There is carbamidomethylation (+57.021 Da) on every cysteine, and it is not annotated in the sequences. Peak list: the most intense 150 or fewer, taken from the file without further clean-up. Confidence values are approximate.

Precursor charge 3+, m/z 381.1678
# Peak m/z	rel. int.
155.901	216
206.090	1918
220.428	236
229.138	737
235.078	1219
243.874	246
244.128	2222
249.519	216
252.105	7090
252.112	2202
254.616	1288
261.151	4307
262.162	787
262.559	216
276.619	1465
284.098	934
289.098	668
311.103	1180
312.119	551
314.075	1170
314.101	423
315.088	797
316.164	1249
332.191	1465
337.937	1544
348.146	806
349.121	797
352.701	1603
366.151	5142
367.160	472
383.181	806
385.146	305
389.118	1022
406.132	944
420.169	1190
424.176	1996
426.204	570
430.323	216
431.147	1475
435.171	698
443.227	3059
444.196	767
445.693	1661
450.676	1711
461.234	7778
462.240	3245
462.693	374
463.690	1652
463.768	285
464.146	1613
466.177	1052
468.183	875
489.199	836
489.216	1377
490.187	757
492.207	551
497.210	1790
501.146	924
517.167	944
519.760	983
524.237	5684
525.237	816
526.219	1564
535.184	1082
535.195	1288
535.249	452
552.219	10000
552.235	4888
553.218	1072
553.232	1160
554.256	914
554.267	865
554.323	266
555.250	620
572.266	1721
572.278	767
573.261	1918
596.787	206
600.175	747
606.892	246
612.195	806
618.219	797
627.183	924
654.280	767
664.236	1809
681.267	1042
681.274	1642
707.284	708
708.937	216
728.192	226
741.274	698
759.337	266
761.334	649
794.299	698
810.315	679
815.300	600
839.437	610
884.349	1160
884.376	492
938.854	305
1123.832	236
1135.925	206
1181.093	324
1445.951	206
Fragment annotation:
261.15 → y2+
332.19 → y3+
461.23 → y4+
252.11 → b2+
366.15 → b3+
552.24 → b4+
276.62 → b4++
681.27 → b5+
810.32 → b6+
244.13 → y2-NH3+
443.23 → y4-H2O+
572.27 → y5-H2O+
573.26 → y5-NH3+
759.34 → y6-NH3+
235.08 → b2-NH3+
348.15 → b3-H2O+
349.12 → b3-NH3+
535.20 → b4-NH3+
664.24 → b5-NH3+
489.20 → b8-H2O++
524.24 → a4+
462.24 → y4+ 13C
525.24 → a4+ 13C
Shortlist:
1. NHNWEEANK, 90%
Mods: none; Elemental formula: C48H68N16O17; Calculated mass: 1140.4948 Da; Mass error: -11.6 ppm; Share of listed intensity explained: 40%; Precursor neutral mass: 1140.482 Da; Stretches of unproven order: N1-H2, N8-K9

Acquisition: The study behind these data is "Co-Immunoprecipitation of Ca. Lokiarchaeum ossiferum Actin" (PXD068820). Sample source (organism): Candidatus Lokiarchaeum ossiferum. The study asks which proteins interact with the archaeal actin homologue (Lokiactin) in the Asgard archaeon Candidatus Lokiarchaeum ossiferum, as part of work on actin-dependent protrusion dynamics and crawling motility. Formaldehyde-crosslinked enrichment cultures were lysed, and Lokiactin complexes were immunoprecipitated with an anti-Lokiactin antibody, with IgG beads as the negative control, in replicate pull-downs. Sample conditions: material: formaldehyde-crosslinked cell lysate; treatment: anti-Lokiactin antibody pull-down; extract: immunoprecipitation, on-bead digest. Protein cleavage by trypsin. The data come from timsTOF HT.